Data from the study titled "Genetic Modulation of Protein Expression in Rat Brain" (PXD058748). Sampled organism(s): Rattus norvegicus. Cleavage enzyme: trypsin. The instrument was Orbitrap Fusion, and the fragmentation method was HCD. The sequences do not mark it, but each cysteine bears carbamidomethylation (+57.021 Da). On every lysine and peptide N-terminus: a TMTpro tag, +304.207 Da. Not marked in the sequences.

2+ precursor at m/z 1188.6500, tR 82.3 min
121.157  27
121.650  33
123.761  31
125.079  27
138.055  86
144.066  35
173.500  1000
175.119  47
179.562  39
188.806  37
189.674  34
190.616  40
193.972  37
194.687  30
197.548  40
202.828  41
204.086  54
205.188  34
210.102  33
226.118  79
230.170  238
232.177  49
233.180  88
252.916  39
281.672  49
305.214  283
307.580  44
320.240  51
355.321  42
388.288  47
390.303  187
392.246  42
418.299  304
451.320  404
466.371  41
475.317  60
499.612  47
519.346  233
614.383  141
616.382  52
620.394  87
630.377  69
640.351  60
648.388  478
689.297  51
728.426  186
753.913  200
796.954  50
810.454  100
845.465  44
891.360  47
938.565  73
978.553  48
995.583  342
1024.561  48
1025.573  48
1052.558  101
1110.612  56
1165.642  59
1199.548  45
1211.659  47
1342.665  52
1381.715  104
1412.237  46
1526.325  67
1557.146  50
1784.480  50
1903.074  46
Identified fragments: 451.320 = y1+; 614.383 = y2+; 728.426 = y3+; 938.565 = y5+; 995.583 = y6+; 1110.612 = y7+; 1211.659 = y8+; 418.299 = b1+; 519.346 = b2+; 648.388 = b3+; 1052.558 = b7+; 1165.642 = b8+; 1381.715 = b10+; 978.553 = y6-NH3+; 630.377 = b3-H2O+; 390.303 = a1+; 620.394 = a3+; 1024.561 = a7+; 305.214 = whole tag; 1025.573 = a7+ M+1
Call: LTEPSGYLTDGPINYK (0.99)
Mods: only the fixed ones
Formula: C96[13C]14H172N20[15N]4O33
Calculated mass: 2375.2870 Da
Cleavages seen: 11 of 15
Source protein: Attractin-like protein 1 (Atrnl1, A0A8I5Y1Z3)
Protein positions: 98-113
Taxon: Rattus norvegicus
Observed mass: 2375.285 Da
Residues whose order the peaks leave open: P4-Y7, P12-I13